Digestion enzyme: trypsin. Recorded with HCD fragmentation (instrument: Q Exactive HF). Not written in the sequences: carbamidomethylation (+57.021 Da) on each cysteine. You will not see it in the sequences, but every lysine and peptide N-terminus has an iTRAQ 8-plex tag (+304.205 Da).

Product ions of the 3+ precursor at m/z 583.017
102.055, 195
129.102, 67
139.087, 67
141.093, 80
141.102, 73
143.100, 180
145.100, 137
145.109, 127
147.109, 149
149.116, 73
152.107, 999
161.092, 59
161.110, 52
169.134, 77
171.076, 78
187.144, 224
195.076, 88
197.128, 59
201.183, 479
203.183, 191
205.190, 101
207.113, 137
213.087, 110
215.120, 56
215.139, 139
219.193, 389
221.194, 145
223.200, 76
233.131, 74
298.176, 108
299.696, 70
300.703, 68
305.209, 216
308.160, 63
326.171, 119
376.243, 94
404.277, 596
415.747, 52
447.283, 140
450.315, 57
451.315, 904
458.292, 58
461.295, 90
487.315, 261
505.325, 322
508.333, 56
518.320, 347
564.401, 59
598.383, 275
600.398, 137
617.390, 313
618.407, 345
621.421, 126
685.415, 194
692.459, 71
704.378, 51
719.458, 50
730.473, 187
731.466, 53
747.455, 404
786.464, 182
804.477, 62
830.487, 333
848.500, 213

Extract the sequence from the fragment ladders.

The 3+ precursor ion, m/z 583.017, has neutral mass 1746.029 Da.

y ladder as read from the C-terminus, with water plus a proton (19.018) as the base:
y1 451.315: +432.297 = K(+304.21)
y2 598.383: +147.068 = F
y3 685.415: +87.032 = S
y4 786.464: +101.049 = T
How far from the last y ion to MH+? 960.57 = a gap (residues unknown)

In the b series, reading runs from the N-terminus and begins at a proton (1.007):
b1 404.277: +403.270 = V with the terminal +304.21
b2 505.325: +101.048 = T
b3 618.407: +113.082 = L/I
b4 747.455: +129.048 = E
b5 848.500: +101.045 = T

Joining the ladders at b 848.500 and y 786.464: 113.08 = L/I

The matched peptide is VTLETLTSFK, calculated mass 1746.039 Da. The ladders do not distinguish L from I.

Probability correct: 0.99
Peak assignments: y1 +K (451.32) | y2 +F (598.38) | y2 2+ (299.70) | y3 +S (685.42) | y4 +T (786.46) | b1 +V (404.28) | b2 +T (505.33) | b3 +L (618.41) | b4 +E (747.46) | b5 +T (848.50) | b2-H2O (487.32) | b3-H2O (600.40) | b5-H2O (830.49) | a4 (719.46) | immonium E (102.06) | cleaved tag (305.21)